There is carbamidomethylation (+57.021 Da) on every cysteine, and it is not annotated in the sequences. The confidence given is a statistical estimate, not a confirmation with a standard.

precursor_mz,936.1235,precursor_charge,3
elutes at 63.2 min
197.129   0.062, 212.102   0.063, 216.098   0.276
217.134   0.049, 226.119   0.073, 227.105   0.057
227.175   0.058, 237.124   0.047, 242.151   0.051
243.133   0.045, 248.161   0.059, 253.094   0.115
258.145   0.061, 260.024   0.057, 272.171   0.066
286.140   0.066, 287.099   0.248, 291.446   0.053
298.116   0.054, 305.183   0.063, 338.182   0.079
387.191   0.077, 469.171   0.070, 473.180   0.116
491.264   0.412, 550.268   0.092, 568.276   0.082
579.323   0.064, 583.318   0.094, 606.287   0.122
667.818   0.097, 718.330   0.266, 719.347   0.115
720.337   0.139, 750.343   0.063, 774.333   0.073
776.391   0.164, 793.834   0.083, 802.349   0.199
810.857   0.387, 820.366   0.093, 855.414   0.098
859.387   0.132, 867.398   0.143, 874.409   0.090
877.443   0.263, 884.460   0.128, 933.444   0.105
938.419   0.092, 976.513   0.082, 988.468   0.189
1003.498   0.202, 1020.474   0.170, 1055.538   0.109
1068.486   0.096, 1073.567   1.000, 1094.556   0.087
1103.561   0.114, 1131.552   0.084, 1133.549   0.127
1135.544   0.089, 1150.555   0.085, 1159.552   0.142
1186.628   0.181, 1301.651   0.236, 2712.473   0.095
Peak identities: 248.161 -> y2, 305.183 -> y3, 491.264 -> y4, 606.287 -> y5, 776.391 -> y7, 877.443 -> y8, 976.513 -> y9, 1073.567 -> y10, 884.460 -> y16(2+), 1003.498 -> y18(2+), 1103.561 -> y20(2+), 287.099 -> b3, 473.180 -> b4, 938.419 -> b8, 810.857 -> b14(2+), 867.398 -> b15(2+), 1094.556 -> y20-18(2+), 802.349 -> b14-17(2+), 197.129 -> PV internal, 216.098 -> QS internal, 253.094 -> HD internal, 258.145 -> VTG internal, 286.140 -> GLD internal, 338.182 -> SIH internal, 387.191 -> TGLD internal, 469.171 -> SEHD internal
Best candidate: NGDWQSIHTLSEHDLPVTGLDWGTK (high)
Modified residues: none | Molecular formula: C124H184N34O41 | Explained intensity: 54% | Backbone bonds with an ion: 15 of 24

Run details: Proteolysis was carried out with trypsin. The experiment used HCD for fragmentation.